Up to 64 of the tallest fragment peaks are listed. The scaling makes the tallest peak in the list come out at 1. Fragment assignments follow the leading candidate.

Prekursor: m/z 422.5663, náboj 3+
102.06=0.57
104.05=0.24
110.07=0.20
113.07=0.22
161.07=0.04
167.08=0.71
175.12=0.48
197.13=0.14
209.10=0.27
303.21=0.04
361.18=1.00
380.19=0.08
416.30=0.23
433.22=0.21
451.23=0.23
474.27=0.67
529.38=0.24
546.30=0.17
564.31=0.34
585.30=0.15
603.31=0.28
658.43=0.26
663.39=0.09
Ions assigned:
m/z 175.12: y1
m/z 361.18: y3
m/z 474.27: y4
m/z 603.31: y5
m/z 380.19: b3
m/z 451.23: b4
m/z 564.31: b5
m/z 663.39: b6
m/z 585.30: y5-H2O
m/z 433.22: b4-H2O
m/z 546.30: b5-H2O
m/z 102.06: a1
m/z 209.10: int(HA)
m/z 110.07: imm(H)
Assignment: ELHALVELGER
Estimated probability: 0.99
Other possibilities: none close
Modified residues: none; Formula: C55H92N16O18; Calculated mass: 1264.6776 Da; Intensity explained: 69%; Backbone bonds with an ion: 7 of 10; Protein: Dual-action ribosomal maturation protein DarP (darP, Q88PA9); Protein's organism: Pseudomonas putida; Residues the ladder does not order: E1-H3, G9-E10

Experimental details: In terms of species, the sample is from Pseudomonas putida KT2440. Peptides were produced with trypsin as the protease. Recorded on LTQ Orbitrap XL.